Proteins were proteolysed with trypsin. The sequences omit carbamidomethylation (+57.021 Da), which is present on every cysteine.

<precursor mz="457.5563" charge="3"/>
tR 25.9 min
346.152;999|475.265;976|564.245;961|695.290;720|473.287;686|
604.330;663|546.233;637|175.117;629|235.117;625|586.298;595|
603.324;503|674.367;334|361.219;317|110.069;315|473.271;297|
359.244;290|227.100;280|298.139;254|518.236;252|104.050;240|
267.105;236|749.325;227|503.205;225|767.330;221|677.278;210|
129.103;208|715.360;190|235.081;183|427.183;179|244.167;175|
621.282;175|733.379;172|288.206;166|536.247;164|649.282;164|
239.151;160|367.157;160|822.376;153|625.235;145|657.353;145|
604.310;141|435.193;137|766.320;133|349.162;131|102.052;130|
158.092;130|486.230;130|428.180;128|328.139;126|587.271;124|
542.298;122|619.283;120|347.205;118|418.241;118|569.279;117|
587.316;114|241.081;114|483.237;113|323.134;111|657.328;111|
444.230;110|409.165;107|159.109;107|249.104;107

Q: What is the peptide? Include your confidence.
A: KNHEEEMNALR
Confidence: very high, 99%

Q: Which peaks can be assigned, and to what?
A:
y1+	175.117
y2+	288.206
y3+	359.244
y4+	473.287
y5+	604.330
y6+	733.379
b6+	767.330
y1-NH3+	158.092
y6-H2O+	715.360
b6-H2O+	749.325

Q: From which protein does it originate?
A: Keratin, type I cytoskeletal 14 (KRT14, P02533, Homo sapiens), residues 251 to 261; it is shared, with other genes numbering 1.

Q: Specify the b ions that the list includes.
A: b6.